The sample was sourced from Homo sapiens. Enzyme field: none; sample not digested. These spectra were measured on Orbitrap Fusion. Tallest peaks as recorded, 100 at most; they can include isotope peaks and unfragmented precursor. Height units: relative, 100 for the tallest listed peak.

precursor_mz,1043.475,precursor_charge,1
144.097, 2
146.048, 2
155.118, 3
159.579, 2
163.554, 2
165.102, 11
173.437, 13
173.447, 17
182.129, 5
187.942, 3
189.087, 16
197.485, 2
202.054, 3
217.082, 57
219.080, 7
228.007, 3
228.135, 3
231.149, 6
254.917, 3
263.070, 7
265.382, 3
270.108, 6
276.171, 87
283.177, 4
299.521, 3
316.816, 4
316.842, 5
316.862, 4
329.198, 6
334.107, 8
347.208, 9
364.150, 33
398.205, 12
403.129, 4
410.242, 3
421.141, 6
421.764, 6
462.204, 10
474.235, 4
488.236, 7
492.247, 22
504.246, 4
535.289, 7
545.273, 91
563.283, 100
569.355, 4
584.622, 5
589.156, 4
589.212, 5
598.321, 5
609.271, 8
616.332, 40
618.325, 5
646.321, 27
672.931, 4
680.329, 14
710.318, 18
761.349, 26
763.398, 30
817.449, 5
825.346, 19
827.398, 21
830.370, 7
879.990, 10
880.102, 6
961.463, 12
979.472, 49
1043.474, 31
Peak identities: b(5)+ = 563.283; b(5)-H2O+ = 545.273; int(FK) = 276.171; b(2)+ = 217.082; precursor-CH4SO+ = 979.472; y(6)-CH4SO+ = 616.332; b(3)+ = 364.150; precursor+ = 1043.474; y(7)-CH4SO+ = 763.398; b(6)-CH4SO+ = 646.321; b(7)-CH4SO+ = 761.349; b(4)+ = 492.247; y(7)+ = 827.398; b(7)+ = 825.346; b(6)+ = 710.318; a(2)+ = 189.087; y(6)+ = 680.329; int(KAM[+15.9949]D) = 462.204; int(FKA) = 347.208; int(AM[+15.9949]D) = 334.107; int(AM[+15.9949]) = 219.080; int(M[+15.9949]D) = 263.070; a(5)+ = 535.289; y(5)-CH4SO+ = 488.236; int(AM[+15.9949]DS) = 421.141; b(4)-H2O+ = 474.235
Possible sequences:
  SEFKAM[+15.9949]DSI | 99%
Calculated monoisotopic mass: 1042.4641 Da
Intensity explained: 77%
Bonds covered: 6 of 8
Residues whose order the peaks leave open: S1-E2, S8-I9